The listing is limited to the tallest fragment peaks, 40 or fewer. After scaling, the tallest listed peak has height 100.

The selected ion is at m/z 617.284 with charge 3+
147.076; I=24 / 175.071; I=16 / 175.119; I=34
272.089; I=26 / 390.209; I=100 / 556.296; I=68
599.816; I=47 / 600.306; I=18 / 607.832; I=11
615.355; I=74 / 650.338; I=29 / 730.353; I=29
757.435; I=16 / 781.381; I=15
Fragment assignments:
y1 175.119
y5 615.355
y7 757.435
y10²⁺ 556.296
y11²⁺ 599.816
y12²⁺ 650.338
y13²⁺ 730.353
b2 175.071
b3-H2O 272.089
a2 147.076
Best match: SSDTC[Carbamidomethyl]TSPEQAAPSKQR
Posterior probability: 99%
Other candidates: none
PTMs: carbamidomethylation on C5
Elemental formula: C72H120N24O31S
Calculated mass: 1848.8272 Da
Matched intensity: 72%
Bonds covered: 8 of 16
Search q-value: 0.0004
Species: Pseudomonas putida
Measured neutral mass: 1848.830 Da
Residues the ladder does not order: D3-T4, P8-Q10, P13-Q16

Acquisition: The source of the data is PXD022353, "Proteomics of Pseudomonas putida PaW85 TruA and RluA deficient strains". Source species: Pseudomonas putida KT2440. Recorded for this sample: strain: PaW85 (KT2440 isogenic); material: whole cells; genotype: wild type; medium: M9 glucose + casamino acids; time: mid-log phase. For digestion, trypsin was used. The spectra were recorded on LTQ Orbitrap XL.